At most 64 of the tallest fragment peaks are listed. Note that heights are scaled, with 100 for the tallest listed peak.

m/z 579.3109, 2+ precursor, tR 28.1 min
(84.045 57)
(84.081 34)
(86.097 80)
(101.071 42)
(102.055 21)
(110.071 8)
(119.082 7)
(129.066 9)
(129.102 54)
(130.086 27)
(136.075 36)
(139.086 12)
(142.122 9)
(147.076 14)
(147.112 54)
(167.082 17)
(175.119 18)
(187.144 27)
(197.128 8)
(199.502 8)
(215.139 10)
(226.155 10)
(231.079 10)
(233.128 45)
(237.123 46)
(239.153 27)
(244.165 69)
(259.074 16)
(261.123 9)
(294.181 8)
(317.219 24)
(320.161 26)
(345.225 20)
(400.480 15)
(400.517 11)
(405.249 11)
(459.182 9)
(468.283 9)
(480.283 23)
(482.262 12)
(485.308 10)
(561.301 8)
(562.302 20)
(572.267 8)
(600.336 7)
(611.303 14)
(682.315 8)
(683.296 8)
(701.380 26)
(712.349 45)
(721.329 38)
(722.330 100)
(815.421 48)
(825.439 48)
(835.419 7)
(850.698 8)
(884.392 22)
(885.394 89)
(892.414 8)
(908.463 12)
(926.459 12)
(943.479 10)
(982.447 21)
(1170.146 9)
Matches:
* LTQNTDQLPK (high, 99%)
Mass error: -1.3 ppm; Share of listed intensity explained: 39%; Cleavages seen: 7 of 9; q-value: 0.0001; Protein: Calcium-transporting ATPase (A0A5K4FAG2); Position in protein: 518-527; Organism: Schistosoma mansoni; Neutral mass: 1156.607 Da; Order taken from the database: L1-T2, Q7-L8
Explained peaks: 84.05: imm Q-NH3; 84.08: imm K-NH3; 86.10: imm L/I; 101.07: imm Q; 129.10: y1-H2O; 130.09: y1-NH3; 147.11: y1; 187.14: a2; 197.13: b2-H2O; 215.14: b2; 226.16: y2-H2O; 244.17: y2; 459.18: internal QNTD; 468.28: y4-NH3; 485.31: y4; 600.34: y5; 701.38: y6; 815.42: y7; 926.46: y8-NH3; 943.48: y8
Probable co-eluting peptide: SSPYC[Carbamidomethyl]TDVAR (2+), giving 175.12: y1; 345.23: y3; 561.30: y5; 721.33: y6; 884.39: y7

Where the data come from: The sample was taken from Schistosoma mansoni. Recorded for this sample: material: esophageal fragment of adult worm; time: adult, 45 days after mouse infection. The protein sample was treated with trypsin for digestion. Mass spectrometer: Q Exactive HF.